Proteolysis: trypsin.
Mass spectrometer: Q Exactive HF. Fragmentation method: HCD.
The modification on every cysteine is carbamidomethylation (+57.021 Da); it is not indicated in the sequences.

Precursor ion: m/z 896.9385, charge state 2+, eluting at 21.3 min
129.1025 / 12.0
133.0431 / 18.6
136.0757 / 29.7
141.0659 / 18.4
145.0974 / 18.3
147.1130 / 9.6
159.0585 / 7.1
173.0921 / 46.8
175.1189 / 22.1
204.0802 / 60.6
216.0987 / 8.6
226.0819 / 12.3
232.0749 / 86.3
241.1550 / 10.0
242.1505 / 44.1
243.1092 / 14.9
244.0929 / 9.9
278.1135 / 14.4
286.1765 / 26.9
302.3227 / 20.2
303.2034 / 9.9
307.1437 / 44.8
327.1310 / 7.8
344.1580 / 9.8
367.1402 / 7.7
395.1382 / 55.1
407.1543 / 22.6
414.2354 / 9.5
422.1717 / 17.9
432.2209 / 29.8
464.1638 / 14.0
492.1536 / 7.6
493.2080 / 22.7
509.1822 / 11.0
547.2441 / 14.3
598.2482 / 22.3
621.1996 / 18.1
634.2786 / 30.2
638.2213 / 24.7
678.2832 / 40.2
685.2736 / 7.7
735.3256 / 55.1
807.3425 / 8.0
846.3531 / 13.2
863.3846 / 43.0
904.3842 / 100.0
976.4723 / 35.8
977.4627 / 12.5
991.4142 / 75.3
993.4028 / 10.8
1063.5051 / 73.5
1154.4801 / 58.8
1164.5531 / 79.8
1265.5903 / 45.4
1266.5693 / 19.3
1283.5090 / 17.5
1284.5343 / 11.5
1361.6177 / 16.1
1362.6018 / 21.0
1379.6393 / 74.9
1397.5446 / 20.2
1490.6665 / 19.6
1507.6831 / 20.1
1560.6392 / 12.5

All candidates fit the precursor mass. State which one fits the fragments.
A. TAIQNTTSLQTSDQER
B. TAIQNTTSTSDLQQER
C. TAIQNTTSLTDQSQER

Best fit: A
Count the b and y ions that match: 15 for A, 11 for B and 12 for C.

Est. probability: 99%
Ions assigned:
  175.1189 y1
  432.2209 y3
  547.2441 y4
  634.2786 y5
  735.3256 y6
  863.3846 y7
  976.4723 y8
  1063.5051 y9
  1164.5531 y10
  1265.5903 y11
  1379.6393 y12
  1507.6831 y13
  173.0921 b2
  286.1765 b3
  414.2354 b4
  846.3531 y7-NH3
  1361.6177 y12-H2O
  1362.6018 y12-NH3
  1490.6665 y13-NH3
  145.0974 a2
  344.1580 internal-QNT